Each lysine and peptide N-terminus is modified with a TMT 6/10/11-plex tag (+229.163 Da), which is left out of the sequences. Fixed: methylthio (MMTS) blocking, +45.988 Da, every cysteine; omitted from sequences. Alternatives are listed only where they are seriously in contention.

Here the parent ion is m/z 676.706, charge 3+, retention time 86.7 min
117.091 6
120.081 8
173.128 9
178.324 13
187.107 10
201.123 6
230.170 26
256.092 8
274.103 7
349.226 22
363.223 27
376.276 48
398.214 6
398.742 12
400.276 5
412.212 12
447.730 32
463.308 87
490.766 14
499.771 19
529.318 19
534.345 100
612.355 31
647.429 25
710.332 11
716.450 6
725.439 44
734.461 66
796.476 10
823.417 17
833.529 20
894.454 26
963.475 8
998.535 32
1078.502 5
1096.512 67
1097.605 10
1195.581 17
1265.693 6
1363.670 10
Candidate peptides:
  GLET(+79.97)IASDVVSLASK | near certain, 99%
Modified residues: phosphorylation on T4
Formula: C80[13C]8H153N18[15N]2O31P
Monoisotopic mass: 2027.0957 Da
Backbone bonds with an ion: 12 of 14
Neutral mass: 2027.096 Da
Peak labels:
  534.345 y3
  463.308 y2
  1096.512 b8
  734.461 y5
  376.276 y1
  725.439 b5-H3PO4
  998.535 b8-H3PO4
  612.355 b4-H3PO4
  894.454 b6
  230.170 tag ion
  647.429 y4
  833.529 y6
  529.318 b3
  823.417 b5
  1195.581 b9
  710.332 b4
  1097.605 b9-H3PO4
  1363.670 b11-H2O
  796.476 b6-H3PO4
  187.107 int VS
  173.128 int SL-CO
  256.092 int ASD-H2O
  963.475 b7-H2O
  274.103 int ASD
  201.123 int SL
  716.450 y5-H2O
  400.276 b2
  1078.502 b8-H2O

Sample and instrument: Source species: Mus musculus. Conditions of this sample: strain: C57BL/6J; material: quadriceps muscle; extract: TiO2 phosphopeptide enrichment (acetyl-lysine flow-through); sex: male; mixed groups: young, aged, aged + Corylin, pooled reference. Enzymatic digestion was performed using trypsin. Mass spectrometer: Orbitrap Fusion Lumos.